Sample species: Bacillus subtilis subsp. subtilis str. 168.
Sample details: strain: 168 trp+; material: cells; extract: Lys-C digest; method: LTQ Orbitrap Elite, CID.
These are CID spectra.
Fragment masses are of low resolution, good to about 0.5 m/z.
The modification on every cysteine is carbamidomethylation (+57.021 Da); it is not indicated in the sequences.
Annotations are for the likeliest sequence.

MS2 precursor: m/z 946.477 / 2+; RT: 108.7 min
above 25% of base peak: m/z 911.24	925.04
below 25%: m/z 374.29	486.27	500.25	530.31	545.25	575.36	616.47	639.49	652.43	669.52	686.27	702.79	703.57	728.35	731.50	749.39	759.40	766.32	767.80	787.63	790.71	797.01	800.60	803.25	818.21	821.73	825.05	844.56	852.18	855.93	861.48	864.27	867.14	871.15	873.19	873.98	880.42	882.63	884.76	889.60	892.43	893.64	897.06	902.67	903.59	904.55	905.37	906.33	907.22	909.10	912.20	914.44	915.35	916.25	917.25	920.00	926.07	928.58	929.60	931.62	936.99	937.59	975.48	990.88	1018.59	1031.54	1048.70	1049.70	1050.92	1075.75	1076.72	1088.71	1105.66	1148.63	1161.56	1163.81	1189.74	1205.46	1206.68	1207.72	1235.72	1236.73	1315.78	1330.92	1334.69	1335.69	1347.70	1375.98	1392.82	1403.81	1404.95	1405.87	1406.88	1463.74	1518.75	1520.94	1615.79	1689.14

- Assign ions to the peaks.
  y3 = 374.29, b4 = 500.25, b5 = 686.27, y5 = 731.50, a6 = 759.40, y6 = 844.56, y7 = 931.62, y8 = 1018.59, b9-NH3 = 1031.54, y9-NH3 = 1088.71, y9 = 1105.66, b10 = 1161.56, y10-NH3 = 1189.74, y10 = 1206.68, y10 isotope = 1207.72, b11 = 1347.70, y11 = 1392.82, b12 = 1518.75, b13-NH3 = 1615.79

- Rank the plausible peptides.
  WANQWTSSSLWK[+43.0058]NLK
Probability correct: 90%

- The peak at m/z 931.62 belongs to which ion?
  m/z 931.62 corresponds to y7, i.e. the last 7 residues (SLWKNLK), charge 1+.